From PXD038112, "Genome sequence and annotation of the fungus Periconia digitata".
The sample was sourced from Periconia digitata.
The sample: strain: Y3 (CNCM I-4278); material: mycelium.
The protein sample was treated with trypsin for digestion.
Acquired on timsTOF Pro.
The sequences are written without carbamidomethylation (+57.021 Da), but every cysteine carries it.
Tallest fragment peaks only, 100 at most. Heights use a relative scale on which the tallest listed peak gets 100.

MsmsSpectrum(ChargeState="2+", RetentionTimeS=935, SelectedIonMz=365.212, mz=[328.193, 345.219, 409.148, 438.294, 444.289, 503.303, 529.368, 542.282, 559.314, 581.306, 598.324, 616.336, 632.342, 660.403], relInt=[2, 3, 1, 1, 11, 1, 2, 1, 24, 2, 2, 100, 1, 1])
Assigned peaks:
- 616.34: y6
- 559.31: y5
- 444.29: y4
- 345.22: y3
- 328.19: y3-NH3
- 598.32: y6-H2O
Proposed sequence: IGDVLGR
Conf.: near certain
Other possibilities: none found
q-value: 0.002